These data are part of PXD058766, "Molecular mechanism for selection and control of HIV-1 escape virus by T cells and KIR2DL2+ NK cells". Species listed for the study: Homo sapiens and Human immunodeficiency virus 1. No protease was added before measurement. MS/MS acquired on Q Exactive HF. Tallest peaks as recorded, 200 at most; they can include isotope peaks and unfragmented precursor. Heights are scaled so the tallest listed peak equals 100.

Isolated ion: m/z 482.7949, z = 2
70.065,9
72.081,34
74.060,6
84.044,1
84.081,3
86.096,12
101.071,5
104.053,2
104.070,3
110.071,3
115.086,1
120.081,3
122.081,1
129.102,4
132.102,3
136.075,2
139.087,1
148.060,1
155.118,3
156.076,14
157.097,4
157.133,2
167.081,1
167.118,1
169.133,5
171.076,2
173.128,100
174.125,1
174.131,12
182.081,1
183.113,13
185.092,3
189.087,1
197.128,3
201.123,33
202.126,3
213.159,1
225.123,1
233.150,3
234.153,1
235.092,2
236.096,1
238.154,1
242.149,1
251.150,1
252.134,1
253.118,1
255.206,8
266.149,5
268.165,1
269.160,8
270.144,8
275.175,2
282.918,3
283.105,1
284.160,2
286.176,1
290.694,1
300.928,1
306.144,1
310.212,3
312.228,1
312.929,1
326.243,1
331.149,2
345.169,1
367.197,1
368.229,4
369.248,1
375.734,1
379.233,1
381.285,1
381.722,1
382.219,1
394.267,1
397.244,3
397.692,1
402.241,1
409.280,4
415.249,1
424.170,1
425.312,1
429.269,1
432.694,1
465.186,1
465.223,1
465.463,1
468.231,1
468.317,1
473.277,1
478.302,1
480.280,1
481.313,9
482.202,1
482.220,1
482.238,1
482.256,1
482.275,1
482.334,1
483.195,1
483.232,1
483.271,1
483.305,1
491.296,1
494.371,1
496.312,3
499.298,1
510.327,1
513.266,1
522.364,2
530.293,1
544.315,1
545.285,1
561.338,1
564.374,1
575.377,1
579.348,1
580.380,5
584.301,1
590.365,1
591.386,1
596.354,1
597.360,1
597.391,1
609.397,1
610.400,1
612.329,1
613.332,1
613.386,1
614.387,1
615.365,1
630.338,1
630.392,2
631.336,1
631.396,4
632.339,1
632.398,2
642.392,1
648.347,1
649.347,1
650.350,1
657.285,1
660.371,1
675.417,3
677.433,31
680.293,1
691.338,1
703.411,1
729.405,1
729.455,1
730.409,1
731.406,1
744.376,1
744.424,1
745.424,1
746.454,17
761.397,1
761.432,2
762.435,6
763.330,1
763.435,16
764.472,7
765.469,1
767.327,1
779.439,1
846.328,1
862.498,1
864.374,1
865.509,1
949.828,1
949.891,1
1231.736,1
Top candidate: VTSPVLVIH (confidence 99%)
Modifications: none | Monoisotopic mass: 963.5753 Da | Error: -0.1 ppm | Source protein: Alpha/beta hydrolase domain-containing protein 17C (ABHD17C, Q6PCB6) | Residues: 264-272 | Neutral mass: 963.575 Da
Explained peaks: 70.065 imm(P); 72.081 imm(V); 74.060 imm(T); 86.096 imm(L/I); 110.071 imm(H); 156.076 y1; 157.097 int(SP-28); 167.081 int(SP-18); 169.133 int(PV-28); 171.076 int(TS-18); 173.128 a2; 174.131 a2 M+1; 183.113 b2-18; 185.092 int(SP); 189.087 int(TS); 197.128 int(PV); 201.123 b2; 202.126 b2 M+1; 213.159 int(VL); 251.150 y2-18; 266.149 int(SPV-18); 269.160 y2; 270.144 b3-18; 284.160 int(SPV); 290.694 y5(2+); 310.212 int(PVL); 312.228 int(VLV); 326.243 int(LVI); 367.197 b4-18; 368.229 y3; 397.244 int(SPVL); 409.280 int(PVLV); 425.312 int(VLVI); 522.364 int(PVLVI); 579.348 b6-18; 580.380 y5; 677.433 y6; 746.454 y7-18; 764.472 y7; 765.469 y7 M+1; 865.509 y8